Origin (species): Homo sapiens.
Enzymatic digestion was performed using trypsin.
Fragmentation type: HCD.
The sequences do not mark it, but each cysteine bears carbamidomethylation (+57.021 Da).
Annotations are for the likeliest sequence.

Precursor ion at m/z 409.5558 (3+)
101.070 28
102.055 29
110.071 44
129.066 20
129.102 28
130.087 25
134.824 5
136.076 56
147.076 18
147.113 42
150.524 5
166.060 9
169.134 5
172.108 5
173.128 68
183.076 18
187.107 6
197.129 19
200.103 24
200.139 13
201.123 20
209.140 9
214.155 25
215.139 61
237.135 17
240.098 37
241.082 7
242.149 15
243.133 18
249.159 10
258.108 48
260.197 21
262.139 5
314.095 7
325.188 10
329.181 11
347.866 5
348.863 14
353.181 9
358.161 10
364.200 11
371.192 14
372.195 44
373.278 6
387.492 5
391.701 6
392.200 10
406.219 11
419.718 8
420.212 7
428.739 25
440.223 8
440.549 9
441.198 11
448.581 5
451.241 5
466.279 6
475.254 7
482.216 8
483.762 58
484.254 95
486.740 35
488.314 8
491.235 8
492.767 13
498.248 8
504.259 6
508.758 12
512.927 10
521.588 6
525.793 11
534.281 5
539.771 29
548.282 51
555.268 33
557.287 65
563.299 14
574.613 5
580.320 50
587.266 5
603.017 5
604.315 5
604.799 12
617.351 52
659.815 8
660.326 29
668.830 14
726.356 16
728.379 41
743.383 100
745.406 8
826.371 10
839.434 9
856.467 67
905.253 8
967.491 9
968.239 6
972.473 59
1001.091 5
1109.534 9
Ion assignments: 101.070: Imm-Q, 102.055: Imm-E, 129.102: y1-H2O+, 130.087: y1-NH3+, 136.076: Imm-Y, 147.076: y2-NH3++, 147.113: y1+, 215.139: a2+, 243.133: b2+, 353.181: b3-H2O+, 371.192: b3+, 372.195: y5++, 428.739: y6++, 466.279: y3+, 484.254: y7-NH3++, 492.767: y7++, 548.282: y8-H2O++, 557.287: y8++, 563.299: y4-NH3+, 580.320: y4+, 726.356: y5-NH3+, 743.383: y5+, 839.434: y6-NH3+, 856.467: y6+, 967.491: y7-NH3+
Interpretation: LEQLYNRYK
Estimated confidence: 99%
Modifications: none
Elemental formula: C56H87N15O16
Monoisotopic mass: 1225.6455 Da
Precursor mass error: +0.0 ppm
Intensity explained: 44%
Cleavages seen: 7 of 8
Protein match: DCN1-like protein 1 (DCUN1D1, Q96GG9)
Precursor neutral mass: 1225.646 Da
Residues the ladder does not order: R7-Y8